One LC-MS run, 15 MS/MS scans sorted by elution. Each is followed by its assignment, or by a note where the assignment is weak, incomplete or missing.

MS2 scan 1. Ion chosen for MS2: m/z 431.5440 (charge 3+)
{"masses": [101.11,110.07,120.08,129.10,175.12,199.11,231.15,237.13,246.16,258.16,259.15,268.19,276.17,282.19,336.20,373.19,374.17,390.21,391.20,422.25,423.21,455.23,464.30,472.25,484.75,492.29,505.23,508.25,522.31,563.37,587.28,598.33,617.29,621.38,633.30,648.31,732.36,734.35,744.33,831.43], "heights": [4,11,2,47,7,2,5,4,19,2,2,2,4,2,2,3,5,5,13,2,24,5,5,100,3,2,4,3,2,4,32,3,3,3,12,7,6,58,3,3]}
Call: HAVEAHGGMLDR (90%)
PTMs: none; Molecular formula: C53H85N19O17S; Precursor mass error: +0.8 ppm; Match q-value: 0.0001; Organism: Akkermansia muciniphila
Fragment matches:
* 110.07 = immonium H
* 175.12 = y1
* 508.25 = b5
* 648.31 = y6
Probable co-eluting peptide: VKVHVVGADGTGR [z=3] - y4 390.21, b4 464.30, y5 505.23, b5 563.37, y7 633.30, y8 732.36, y9 831.43

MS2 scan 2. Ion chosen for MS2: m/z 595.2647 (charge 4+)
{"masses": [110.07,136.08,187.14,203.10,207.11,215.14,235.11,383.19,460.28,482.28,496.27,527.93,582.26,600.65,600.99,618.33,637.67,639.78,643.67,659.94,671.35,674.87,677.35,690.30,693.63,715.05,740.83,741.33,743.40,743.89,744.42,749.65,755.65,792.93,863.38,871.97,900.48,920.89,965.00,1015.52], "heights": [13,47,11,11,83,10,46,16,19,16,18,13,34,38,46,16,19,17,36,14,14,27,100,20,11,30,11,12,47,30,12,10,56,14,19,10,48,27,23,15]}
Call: IGETHDGSTTTDWMEQERER (90%)
PTMs: none; Molecular formula: C96H148N30O39S; Precursor mass error: +2.4 ppm; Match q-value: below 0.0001; Organism: Akkermansia muciniphila
Fragment matches:
* 110.07 = immonium H
* 383.19 = b4-H2O
* 582.26 = y8 2+
* 639.78 = y9 2+
* 659.94 = y16 3+
* 690.30 = y10 2+
* 693.63 = y17 3+
* 740.83 = y11 2+
* 741.33 = y11 2+ M+1
* 755.65 = y19 3+
* 863.38 = y14 2+
* 920.89 = y15 2+

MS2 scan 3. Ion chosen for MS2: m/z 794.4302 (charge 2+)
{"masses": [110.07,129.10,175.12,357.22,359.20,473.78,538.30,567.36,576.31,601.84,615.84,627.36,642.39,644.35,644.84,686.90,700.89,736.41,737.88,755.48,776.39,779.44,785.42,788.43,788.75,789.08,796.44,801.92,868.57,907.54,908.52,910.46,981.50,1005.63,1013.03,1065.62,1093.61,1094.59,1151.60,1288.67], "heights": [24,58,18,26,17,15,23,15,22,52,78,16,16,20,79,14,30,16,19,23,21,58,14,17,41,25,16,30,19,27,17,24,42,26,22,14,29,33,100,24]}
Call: AADTSHHIIGLIPSR (90%)
PTMs: none; Molecular formula: C69H114N22O21; Precursor mass error: -4.4 ppm; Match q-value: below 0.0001; Organism: Akkermansia muciniphila
Fragment matches:
* 110.07 = immonium H
* 175.12 = y1
* 359.20 = y3
* 567.36 = y5-H2O
* 642.39 = y6
* 755.48 = y7
* 785.42 = p-H2O 2+
* 868.57 = y8
* 1005.63 = y9
Probable co-eluting peptide: SLRPLPDKWHGLADKEVTYR [z=3] - b3 357.22, y4 538.30, b7 779.44, b8 907.54, y7 910.46, y8 981.50, b9 1093.61, y10 1151.60, y11 1288.67

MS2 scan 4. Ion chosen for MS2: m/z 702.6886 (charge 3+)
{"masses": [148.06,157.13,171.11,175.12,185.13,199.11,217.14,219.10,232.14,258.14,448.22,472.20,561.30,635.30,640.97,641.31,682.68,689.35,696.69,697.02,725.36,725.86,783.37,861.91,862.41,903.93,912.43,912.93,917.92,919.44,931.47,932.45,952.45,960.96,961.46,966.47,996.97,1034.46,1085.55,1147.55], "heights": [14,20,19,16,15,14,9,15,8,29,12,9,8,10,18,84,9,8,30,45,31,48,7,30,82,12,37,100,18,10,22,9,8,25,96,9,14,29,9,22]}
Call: IAPTGTDVRFDENQISEGR via the M+1 peak (90%)
PTMs: none; Molecular formula: C88H141N27O33
Fragment matches:
* 157.13 = a2
* 175.12 = y1
* 185.13 = b2
* 232.14 = y2
* 448.22 = y4
* 472.20 = int. PTGTD
* 561.30 = y5
* 640.97 = y17 3+
* 641.31 = y17 3+ M+1
* 725.36 = y12 2+
* 725.86 = y12 2+ M+1
* 861.91 = y15 2+
* 862.41 = y15 2+ M+1
* 912.43 = y16 2+
* 912.93 = y16 2+ M+1
* 932.45 = y8
* 952.45 = y17-NH3 2+
* 960.96 = y17 2+
* 961.46 = y17 2+ M+1

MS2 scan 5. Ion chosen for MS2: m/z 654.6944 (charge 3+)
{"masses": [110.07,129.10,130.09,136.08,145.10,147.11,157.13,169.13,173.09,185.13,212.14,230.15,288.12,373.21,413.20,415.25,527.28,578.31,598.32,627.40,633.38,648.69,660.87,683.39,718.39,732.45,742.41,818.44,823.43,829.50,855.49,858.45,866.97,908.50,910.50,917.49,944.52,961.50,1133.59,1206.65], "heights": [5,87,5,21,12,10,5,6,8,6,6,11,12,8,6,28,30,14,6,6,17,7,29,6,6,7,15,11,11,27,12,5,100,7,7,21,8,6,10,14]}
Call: TADLKGGVLYDPVGKAVMK (99%)
PTMs: none; Molecular formula: C88H148N22O26S; Precursor mass error: -2.1 ppm; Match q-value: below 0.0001; Organism: Akkermansia muciniphila
Fragment matches:
* 129.10 = y1-H2O
* 130.09 = y1-NH3
* 136.08 = immonium Y
* 145.10 = a2
* 147.11 = y1
* 173.09 = b2
* 288.12 = b3
* 415.25 = y8 2+
* 633.38 = y6
* 648.69 = p-H2O 3+
* 732.45 = y7
* 742.41 = b8
* 829.50 = y8
* 855.49 = b9
* 944.52 = y9
* 1133.59 = b11
Probable co-eluting peptide: KTPSLDLRDIPQAPGPEK [z=3] - b2 230.15, y3 373.21, y5 527.28, y6 598.32, y8 823.43

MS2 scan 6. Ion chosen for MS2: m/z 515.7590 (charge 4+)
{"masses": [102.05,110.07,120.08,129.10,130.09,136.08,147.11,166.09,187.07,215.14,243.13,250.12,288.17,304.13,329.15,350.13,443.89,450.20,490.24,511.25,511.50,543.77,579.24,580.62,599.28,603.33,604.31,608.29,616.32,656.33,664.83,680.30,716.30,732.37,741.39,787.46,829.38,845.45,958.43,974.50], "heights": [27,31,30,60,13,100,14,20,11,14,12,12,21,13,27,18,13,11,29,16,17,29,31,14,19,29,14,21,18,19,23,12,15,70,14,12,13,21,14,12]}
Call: AFRDLELEKELHEEACK (99%)
PTMs: none; Molecular formula: C89H142N24O30S; Precursor mass error: +1.2 ppm; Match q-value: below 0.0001; Organism: Akkermansia muciniphila
Fragment matches:
* 102.05 = immonium E
* 110.07 = immonium H
* 120.08 = immonium F
* 129.10 = y1-H2O
* 130.09 = y1-NH3
* 147.11 = y1
* 215.14 = int. LE-CO
* 243.13 = int. LE
* 250.12 = y2
* 304.13 = y3-NH3
* 450.20 = y4
* 490.24 = b4
* 511.25 = p-H2O 4+
* 511.50 = p-NH3 4+
* 543.77 = y9 2+
* 579.24 = y5
* 580.62 = b14 3+
* 599.28 = y10-H2O 2+
* 603.33 = b5
* 604.31 = b15 3+
* 608.29 = y10 2+
* 616.32 = b10 2+
* 664.83 = y11 2+
* 716.30 = y6
* 732.37 = b6
* 741.39 = b12 2+
* 829.38 = y7
* 845.45 = b7
* 958.43 = y8
* 974.50 = b8

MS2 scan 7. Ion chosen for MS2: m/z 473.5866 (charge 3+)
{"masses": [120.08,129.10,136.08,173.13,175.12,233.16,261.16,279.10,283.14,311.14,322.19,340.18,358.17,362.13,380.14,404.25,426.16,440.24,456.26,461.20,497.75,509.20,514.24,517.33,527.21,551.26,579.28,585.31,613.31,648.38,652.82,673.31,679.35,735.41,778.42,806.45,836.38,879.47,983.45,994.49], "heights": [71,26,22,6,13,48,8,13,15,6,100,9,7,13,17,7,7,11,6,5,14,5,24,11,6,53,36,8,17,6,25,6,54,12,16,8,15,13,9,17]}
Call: DRNGAVASMLSVAK (90%)
PTMs: none; Molecular formula: C58H103N19O20S; Precursor mass error: +2.3 ppm; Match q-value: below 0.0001; Organism: Akkermansia muciniphila
Fragment matches:
* 129.10 = y1-H2O
* 404.25 = y4
* 514.24 = b5
* 517.33 = y5
* 585.31 = a6
* 613.31 = b6
* 648.38 = y6
* 735.41 = y7
* 806.45 = y8
Probable co-eluting peptide: LFYDTVKGGDFR [z=3] - y1 175.12, b2 261.16, y2 322.19, y5 551.26, y6 679.35, y7 778.42, y8 879.47, y9 994.49

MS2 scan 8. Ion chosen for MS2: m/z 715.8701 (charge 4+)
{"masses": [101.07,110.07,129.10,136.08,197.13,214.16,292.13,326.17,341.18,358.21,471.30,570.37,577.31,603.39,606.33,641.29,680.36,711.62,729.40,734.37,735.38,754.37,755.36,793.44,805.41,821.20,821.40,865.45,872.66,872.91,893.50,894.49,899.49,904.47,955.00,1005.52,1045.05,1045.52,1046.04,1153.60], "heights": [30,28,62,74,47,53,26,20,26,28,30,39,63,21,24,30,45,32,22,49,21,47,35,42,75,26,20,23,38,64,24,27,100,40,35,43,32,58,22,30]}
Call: QLTDSNIYQPDKPLEITVATDKENK (90%)
PTMs: none; Molecular formula: C124H202N32O45; Precursor mass error: +0.4 ppm; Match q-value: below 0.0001; Organism: Akkermansia muciniphila
Fragment matches:
* 101.07 = a1
* 129.10 = y1-H2O
* 136.08 = immonium Y
* 214.16 = a2
* 292.13 = int. YQ
* 326.17 = b3-NH3
* 341.18 = int. PDK
* 641.29 = b6-H2O
* 680.36 = int. PDKPLE
* 711.62 = p-NH3 4+
* 729.40 = y13 2+
* 734.37 = y6
* 754.37 = b7-H2O
* 755.36 = b7-NH3
* 793.44 = y14 2+
* 805.41 = y7
* 899.49 = y16 2+
* 904.47 = y8
* 955.00 = y17-NH3 2+
* 1005.52 = y9
* 1045.05 = y18 2+

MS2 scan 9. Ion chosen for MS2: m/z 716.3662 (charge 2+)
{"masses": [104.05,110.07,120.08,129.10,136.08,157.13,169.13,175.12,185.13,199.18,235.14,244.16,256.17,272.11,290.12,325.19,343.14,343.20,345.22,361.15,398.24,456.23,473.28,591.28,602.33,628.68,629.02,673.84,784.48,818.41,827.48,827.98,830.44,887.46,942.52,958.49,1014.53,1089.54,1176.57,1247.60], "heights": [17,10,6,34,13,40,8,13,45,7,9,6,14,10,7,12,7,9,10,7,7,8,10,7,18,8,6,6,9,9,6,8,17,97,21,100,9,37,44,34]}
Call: ALASMAGDIEQVAR (99%)
PTMs: none; Molecular formula: C59H102N18O21S; Precursor mass error: -0.6 ppm; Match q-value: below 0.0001; Organism: Akkermansia muciniphila
Fragment matches:
* 104.05 = immonium M
* 157.13 = a2
* 175.12 = y1
* 185.13 = b2
* 256.17 = b3
* 272.11 = int. ASM-H2O
* 290.12 = int. ASM
* 325.19 = b4-H2O
* 343.20 = b4
* 345.22 = y3
* 361.15 = int. ASMA
* 456.23 = b5-H2O
* 473.28 = y4
* 602.33 = y5
* 830.44 = y7
* 887.46 = y8
* 958.49 = y9
* 1089.54 = y10
* 1176.57 = y11
* 1247.60 = y12

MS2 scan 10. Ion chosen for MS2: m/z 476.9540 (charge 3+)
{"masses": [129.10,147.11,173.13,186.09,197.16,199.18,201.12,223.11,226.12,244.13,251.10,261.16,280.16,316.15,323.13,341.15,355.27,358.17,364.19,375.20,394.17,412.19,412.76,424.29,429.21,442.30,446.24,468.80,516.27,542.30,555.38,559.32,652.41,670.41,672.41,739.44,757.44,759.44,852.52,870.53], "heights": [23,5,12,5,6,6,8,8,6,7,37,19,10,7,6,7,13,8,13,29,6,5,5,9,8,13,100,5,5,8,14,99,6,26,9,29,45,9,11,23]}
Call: KLISLDSLLANNK (99%)
PTMs: none; Molecular formula: C63H113N17O20; Precursor mass error: +3.8 ppm; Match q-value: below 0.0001; Organism: Akkermansia muciniphila
Fragment matches:
* 129.10 = y1-H2O
* 147.11 = y1
* 173.13 = int. IS-CO
* 186.09 = int. AN
* 201.12 = int. IS
* 244.13 = y2-NH3
* 261.16 = y2
* 280.16 = y5 2+
* 316.15 = int. SLD
* 355.27 = b3
* 358.17 = y3-NH3
* 375.20 = y3
* 424.29 = b4-H2O
* 429.21 = y4-NH3
* 442.30 = b4
* 446.24 = y4
* 542.30 = y5-NH3
* 555.38 = b5
* 559.32 = y5
* 652.41 = b6-H2O
* 670.41 = b6
* 672.41 = y6
* 739.44 = b7-H2O
* 757.44 = b7
* 759.44 = y7
* 852.52 = b8-H2O
* 870.53 = b8

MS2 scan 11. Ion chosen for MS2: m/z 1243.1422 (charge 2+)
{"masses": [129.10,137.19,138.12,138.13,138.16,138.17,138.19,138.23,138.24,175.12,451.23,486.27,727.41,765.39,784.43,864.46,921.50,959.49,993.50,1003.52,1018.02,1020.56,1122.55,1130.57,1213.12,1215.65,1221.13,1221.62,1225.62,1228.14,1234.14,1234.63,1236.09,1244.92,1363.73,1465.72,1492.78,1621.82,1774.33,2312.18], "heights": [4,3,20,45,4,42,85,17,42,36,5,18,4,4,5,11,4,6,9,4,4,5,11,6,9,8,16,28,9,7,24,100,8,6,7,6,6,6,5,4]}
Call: SRLEQLGHVLTEEEVNTVFER (99%)
PTMs: none; Molecular formula: C107H173N31O37; Precursor mass error: +3.6 ppm; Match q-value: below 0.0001; Organism: Akkermansia muciniphila
Fragment matches:
* 175.12 = y1
* 451.23 = y3
* 486.27 = b4
* 727.41 = b6
* 765.39 = y6
* 784.43 = b7
* 864.46 = y7
* 921.50 = b8
* 959.49 = b17-H2O 2+
* 993.50 = y8
* 1018.02 = b18 2+
* 1020.56 = b9
* 1122.55 = y9
* 1234.14 = p-H2O 2+
* 1234.63 = p-NH3 2+
* 1363.73 = b12
* 1465.72 = y12
* 1492.78 = b13
* 1621.82 = b14

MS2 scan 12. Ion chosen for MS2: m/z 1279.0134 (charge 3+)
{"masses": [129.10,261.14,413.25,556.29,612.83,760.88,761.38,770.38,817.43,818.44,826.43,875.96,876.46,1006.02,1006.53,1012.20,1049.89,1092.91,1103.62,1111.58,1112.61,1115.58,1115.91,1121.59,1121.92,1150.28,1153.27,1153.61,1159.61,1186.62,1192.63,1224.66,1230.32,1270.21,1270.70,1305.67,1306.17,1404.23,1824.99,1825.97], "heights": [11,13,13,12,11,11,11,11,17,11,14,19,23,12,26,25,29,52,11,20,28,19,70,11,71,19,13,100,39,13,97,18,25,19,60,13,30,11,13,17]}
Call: GVNGLKEQDAVIITGTIDPHSTPEHPVLNIESIVIE (60%)
Fragment matches:
* 129.10 = a2
* 261.14 = y2
* 556.29 = b11 2+
* 612.83 = b12 2+
* 826.43 = b8
* 1006.02 = y18 2+
* 1111.58 = b11
* 1115.58 = b22-NH3 2+
* 1224.66 = b12
* 1305.67 = b25 2+
* 1306.17 = y24 2+
* 1824.99 = b18

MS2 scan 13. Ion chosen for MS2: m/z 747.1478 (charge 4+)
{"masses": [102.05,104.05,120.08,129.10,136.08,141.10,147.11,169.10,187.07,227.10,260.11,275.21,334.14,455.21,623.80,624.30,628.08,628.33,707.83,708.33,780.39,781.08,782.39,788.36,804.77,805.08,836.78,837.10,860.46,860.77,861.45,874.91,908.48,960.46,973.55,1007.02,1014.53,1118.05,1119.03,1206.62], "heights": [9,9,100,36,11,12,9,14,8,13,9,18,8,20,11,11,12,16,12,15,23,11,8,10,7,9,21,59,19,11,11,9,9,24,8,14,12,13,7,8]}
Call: ADHPVLLNIPETEYLKGFTYELLPGR (60%)
Fragment matches:
* 102.05 = immonium E
* 120.08 = immonium F
* 136.08 = immonium Y
* 187.07 = b2
* 860.46 = b8
* 908.48 = b16-H2O 2+
* 973.55 = b9
* 1007.02 = y17 2+

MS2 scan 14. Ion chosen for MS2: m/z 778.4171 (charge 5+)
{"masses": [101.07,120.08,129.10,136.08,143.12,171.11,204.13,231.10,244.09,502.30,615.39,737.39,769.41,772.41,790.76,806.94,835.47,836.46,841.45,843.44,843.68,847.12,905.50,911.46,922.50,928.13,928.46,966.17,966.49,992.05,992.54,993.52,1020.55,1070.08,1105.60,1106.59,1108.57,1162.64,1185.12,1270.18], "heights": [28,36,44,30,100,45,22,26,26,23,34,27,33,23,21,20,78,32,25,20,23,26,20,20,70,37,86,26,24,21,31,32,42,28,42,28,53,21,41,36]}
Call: GITEGVDVELHKVGLHLINANITDIQDASGYINALGK (90%)
PTMs: none; Molecular formula: C171H279N47O56; Precursor mass error: +1.6 ppm; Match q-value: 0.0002; Organism: Akkermansia muciniphila
Fragment matches:
* 101.07 = immonium Q
* 129.10 = y1-H2O
* 136.08 = immonium Y
* 143.12 = a2
* 171.11 = b2
* 204.13 = y2
* 231.10 = int. TE
* 244.09 = int. QD
* 502.30 = y5
* 615.39 = y6
* 737.39 = b21 3+
* 835.47 = y8
* 847.12 = b24 3+
* 922.50 = y9
* 1105.60 = b21 2+
* 1108.57 = y11
* 1270.18 = b24 2+

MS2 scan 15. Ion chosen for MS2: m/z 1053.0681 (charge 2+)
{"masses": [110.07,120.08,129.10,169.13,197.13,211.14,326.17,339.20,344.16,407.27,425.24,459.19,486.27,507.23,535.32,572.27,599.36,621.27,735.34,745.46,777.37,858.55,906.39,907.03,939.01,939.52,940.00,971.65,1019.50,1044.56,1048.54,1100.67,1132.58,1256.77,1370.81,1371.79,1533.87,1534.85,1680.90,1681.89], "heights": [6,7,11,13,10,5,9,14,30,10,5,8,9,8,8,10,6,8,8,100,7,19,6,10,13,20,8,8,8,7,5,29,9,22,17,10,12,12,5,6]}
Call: IDPVM(ox)YNGVEIIPLQFLK (99%)
PTMs: oxidation on M5; Molecular formula: C99H157N21O27S; Precursor mass error: -2.9 ppm; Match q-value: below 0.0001; Organism: Akkermansia muciniphila
Fragment matches:
* 120.08 = immonium F
* 129.10 = y1-H2O
* 169.13 = int. PV-CO
* 197.13 = int. PV
* 211.14 = int. IP
* 326.17 = b3
* 339.20 = int. PLQ
* 344.16 = int. PVM(ox)
* 407.27 = y3
* 425.24 = b4
* 459.19 = int. DPVM(ox)
* 486.27 = int. PLQF
* 507.23 = int. PVM(ox)Y
* 535.32 = y4
* 572.27 = b5
* 621.27 = int. PVM(ox)YN
* 735.34 = b6
* 745.46 = y6
* 858.55 = y7
* 906.39 = b8
* 939.01 = y16 2+
* 939.52 = y16 2+ M+1
* 971.65 = y8
* 1044.56 = p-NH3 2+
* 1100.67 = y9
* 1256.77 = y11
* 1370.81 = y12
* 1533.87 = y13
* 1680.90 = y14

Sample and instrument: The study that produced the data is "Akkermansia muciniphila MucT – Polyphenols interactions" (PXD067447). Sample species: Akkermansia muciniphila ATCC BAA-835. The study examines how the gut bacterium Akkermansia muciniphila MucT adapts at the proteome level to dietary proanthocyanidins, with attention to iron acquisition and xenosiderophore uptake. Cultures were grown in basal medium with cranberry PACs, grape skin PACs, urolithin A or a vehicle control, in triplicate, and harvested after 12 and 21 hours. Sample details: strain: MucT (ATCC BAA-835); material: cells; medium: basal medium; treatment: vehicle control; time: 21 h. The proteins underwent trypsin digestion. Measured on Orbitrap Exploris 480 (HCD).